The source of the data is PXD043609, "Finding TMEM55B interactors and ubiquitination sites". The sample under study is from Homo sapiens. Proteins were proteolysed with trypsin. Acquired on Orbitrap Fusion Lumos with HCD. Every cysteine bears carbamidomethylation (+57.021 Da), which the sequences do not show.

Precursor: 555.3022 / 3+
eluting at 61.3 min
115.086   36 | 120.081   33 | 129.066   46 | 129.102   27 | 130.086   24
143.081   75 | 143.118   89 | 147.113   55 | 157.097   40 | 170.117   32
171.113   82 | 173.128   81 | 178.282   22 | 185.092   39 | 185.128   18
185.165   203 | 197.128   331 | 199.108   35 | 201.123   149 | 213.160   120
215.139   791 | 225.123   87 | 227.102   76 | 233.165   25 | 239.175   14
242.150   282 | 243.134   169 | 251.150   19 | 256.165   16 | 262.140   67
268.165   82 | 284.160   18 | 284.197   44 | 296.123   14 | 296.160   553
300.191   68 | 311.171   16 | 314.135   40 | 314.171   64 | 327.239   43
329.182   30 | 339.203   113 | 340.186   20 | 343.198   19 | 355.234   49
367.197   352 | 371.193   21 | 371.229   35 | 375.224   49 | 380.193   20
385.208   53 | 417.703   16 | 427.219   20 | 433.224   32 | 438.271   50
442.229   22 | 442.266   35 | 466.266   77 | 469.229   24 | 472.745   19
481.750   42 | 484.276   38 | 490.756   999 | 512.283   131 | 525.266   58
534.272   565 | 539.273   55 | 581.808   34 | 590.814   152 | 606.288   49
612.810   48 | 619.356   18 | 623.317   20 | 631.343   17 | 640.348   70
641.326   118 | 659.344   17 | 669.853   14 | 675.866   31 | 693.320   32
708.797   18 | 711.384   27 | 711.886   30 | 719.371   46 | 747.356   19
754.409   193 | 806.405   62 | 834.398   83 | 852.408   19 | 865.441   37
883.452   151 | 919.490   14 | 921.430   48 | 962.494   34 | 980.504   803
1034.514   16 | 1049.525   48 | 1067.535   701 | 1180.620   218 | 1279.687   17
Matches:
  EIAAVISPELEHLDK (near certain)
Molecular formula: C74H122N18O25
Precursor mass error: +1.2 ppm
Intensity explained: 86%
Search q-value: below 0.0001
Taxon: Homo sapiens
Order not shown by the fragments: E1-I2
Assigned peaks:
mz,ion
490.756,y8^2+
980.504,y8
215.139,a2
1067.535,y9
534.272,y9^2+
296.160,b3-H2O
367.197,b4-H2O
242.150,AAV internal
1180.620,y10
185.165,VI-CO internal
754.409,y6
243.134,b2
590.814,y10^2+
883.452,y7
201.123,IS internal
512.283,y4
213.160,VI internal
641.326,y5
143.118,AV-CO internal
225.123,b2-H2O
171.113,AV internal
173.128,IS-CO internal
466.266,b5-H2O
227.102,PE internal
143.081,AA internal
640.348,y11^2+
300.191,VIS internal
262.140,y2
314.171,b3
525.266,y9-H2O^2+
147.113,y1
385.208,b4
355.234,IAAV internal
606.288,PELEH internal
375.224,y3
1049.525,y9-H2O
719.371,PELEHL internal
284.197,AVI internal
481.750,y8-H2O^2+
314.135,SPE internal
157.097,SP-CO internal
185.092,SP internal
484.276,b5
865.441,y7-H2O
115.086,AA-CO internal
371.229,AVIS internal
199.108,PE-CO internal
581.808,y10-H2O^2+
962.494,y8-H2O
433.224,y7-H2O^2+
675.866,y12^2+
711.886,y13^2+ 13C
129.102,y1-H2O
711.384,y13^2+
130.086,y1-NH3
469.229,PELE internal
442.229,y7^2+
623.317,y5-H2O
340.186,PEL internal
427.219,ISPE internal
380.193,LEH internal
251.150,HL internal
185.128,IA internal
1279.687,y11
631.343,y11-H2O^2+
256.165,IAA internal
296.123,SPE-H2O internal